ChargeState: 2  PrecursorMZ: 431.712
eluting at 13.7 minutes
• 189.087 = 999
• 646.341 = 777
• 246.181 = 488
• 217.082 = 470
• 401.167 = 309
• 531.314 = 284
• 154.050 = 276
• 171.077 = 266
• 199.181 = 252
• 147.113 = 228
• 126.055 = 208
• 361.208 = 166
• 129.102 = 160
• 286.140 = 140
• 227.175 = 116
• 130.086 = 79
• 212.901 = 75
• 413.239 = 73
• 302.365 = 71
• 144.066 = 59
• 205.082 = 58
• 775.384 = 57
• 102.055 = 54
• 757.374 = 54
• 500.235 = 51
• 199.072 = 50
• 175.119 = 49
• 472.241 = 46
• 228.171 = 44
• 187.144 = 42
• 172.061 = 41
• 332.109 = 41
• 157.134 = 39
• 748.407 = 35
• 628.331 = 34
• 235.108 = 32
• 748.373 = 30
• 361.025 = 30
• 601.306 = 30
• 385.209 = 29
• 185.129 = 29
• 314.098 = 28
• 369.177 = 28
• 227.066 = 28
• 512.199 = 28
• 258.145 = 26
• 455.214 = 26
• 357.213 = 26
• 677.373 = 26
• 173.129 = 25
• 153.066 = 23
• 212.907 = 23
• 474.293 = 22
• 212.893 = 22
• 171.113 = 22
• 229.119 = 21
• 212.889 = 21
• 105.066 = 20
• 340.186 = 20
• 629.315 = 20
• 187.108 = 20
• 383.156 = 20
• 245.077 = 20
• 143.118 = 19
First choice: SEDGLDVK
Certainty: 99%
Not ruled out: n/a
Modifications: none | Molecular formula: C35H59N9O16 | Intensity explained: 67% | From protein: Membrane protein insertase YidC (yidC, Q5ZR81) | Location: 168-175 | Protein's organism: Legionella pneumophila | Residues whose order the peaks leave open: none
Peaks accounted for: 147.113 is y(1); 246.181 is y(2); 361.208 is y(3); 474.293 is y(4); 531.314 is y(5); 646.341 is y(6); 775.384 is y(7); 217.082 is b(2); 332.109 is b(3); 129.102 is y(1)-H2O; 130.086 is y(1)-NH3; 228.171 is y(2)-H2O; 628.331 is y(6)-H2O; 629.315 is y(6)-NH3; 757.374 is y(7)-H2O; 199.072 is b(2)-H2O; 314.098 is b(3)-H2O; 189.087 is a(2); 143.118 is internal-GL-CO; 171.113 is internal-GL; 227.066 is internal-ED-H2O; 229.119 is internal-LD; 245.077 is internal-ED; 286.140 is internal-DGL; 385.209 is internal-GLDV; 401.167 is internal-DGLD; 102.055 is imm. E

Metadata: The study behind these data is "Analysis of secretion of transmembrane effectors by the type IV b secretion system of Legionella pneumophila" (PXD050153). Sample: Legionella pneumophila. Cleaved with trypsin. These are HCD spectra acquired on Q Exactive.